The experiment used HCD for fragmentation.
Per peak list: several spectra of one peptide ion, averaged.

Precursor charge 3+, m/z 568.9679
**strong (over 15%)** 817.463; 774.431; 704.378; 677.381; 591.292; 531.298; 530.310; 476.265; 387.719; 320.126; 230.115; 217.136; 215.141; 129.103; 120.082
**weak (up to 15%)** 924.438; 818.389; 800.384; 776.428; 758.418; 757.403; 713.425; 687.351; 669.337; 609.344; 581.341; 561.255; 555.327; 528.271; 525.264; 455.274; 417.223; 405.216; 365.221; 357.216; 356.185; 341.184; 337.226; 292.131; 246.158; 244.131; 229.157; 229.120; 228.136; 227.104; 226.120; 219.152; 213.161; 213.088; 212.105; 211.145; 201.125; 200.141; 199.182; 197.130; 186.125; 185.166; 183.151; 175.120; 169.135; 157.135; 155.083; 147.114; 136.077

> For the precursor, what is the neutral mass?
(m/z − 1.00728) × 3 = 1703.882 Da.

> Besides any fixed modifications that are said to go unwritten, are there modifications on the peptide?
No.

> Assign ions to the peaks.
120.082 is imm. F, 155.083 is b2, 175.120 is y1, 212.105 is int. SAA-18, 230.115 is int. SAA, 292.131 is int. GFS, 387.719 is y6^2+, 417.223 is y3, 530.310 is y4, 669.337 is b8-18, 677.381 is y5, 687.351 is b8, 757.403 is y6-17, 774.431 is y6, 800.384 is b9-18, 818.389 is b9

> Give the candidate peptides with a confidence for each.
GPVGFSAAMLPFLQNR (confident)

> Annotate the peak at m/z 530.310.
mz=530.310; ion=y4; description=the last 4 residues (LQNR), charge 1+